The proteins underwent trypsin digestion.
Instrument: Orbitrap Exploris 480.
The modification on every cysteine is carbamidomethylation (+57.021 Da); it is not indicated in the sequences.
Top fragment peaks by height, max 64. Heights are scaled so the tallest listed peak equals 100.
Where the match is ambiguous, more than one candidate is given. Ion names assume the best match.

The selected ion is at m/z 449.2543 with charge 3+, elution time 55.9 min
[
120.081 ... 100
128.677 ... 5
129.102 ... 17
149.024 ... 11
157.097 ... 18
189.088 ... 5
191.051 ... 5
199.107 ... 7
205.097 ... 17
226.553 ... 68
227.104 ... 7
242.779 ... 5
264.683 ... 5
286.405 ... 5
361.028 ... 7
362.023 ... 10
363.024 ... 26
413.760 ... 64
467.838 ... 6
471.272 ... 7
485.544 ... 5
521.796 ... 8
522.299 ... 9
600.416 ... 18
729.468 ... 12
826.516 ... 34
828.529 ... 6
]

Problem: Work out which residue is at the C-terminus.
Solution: Arginine (R).

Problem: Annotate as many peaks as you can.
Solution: 120.081 imm F; 413.760 y7++; 826.516 y7; 600.416 y5; 157.097 int(GV); 205.097 b2; 129.102 int(GV-CO); 729.468 y6; 522.299 y9++ iso1; 521.796 y9++; 227.104 int(PE); 471.272 y8++; 199.107 int(PE-CO)

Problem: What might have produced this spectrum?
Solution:
#1 FGVTDPEALKLR (confident)

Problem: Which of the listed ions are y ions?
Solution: y5, y6, y7, y8 and y9.

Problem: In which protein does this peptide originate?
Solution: methylmalonyl-CoA mutase (SAMN02745226_00268, A0A1M7RX91), residues 310 to 321.

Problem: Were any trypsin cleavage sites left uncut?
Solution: 1, namely after K10.